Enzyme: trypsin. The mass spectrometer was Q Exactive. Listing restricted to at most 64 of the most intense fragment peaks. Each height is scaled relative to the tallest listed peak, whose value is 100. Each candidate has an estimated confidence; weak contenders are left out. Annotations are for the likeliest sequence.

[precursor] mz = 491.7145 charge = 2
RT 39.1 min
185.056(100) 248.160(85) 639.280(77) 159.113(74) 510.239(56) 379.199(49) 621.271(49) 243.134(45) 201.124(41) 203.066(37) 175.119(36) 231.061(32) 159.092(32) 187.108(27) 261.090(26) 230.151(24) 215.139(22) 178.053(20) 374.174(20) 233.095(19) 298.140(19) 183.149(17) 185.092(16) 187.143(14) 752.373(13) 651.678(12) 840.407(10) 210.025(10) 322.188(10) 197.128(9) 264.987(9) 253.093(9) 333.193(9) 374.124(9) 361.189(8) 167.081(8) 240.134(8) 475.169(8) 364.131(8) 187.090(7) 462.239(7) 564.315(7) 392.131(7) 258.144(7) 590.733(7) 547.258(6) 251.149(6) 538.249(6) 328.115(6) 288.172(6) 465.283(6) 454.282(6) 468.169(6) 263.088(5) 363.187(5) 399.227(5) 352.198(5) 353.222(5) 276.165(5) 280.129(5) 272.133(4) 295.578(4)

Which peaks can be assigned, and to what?
203.066: a2, 230.151: y2-H2O, 231.061: b2, 248.160: y2, 361.189: y3-H2O, 374.174: int(IEM), 379.199: y3, 392.131: int(EMM), 510.239: y4, 621.271: y5-H2O, 639.280: y5, 752.373: y6

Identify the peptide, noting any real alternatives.
  DDIEMMTK, secure

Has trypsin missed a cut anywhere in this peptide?
No.

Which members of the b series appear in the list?
b2.

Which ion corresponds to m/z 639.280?
m/z 639.280 is assigned as y5, that is, the last 5 residues (EMMTK), charge 1+.

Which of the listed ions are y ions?
y2, y3, y4, y5 and y6.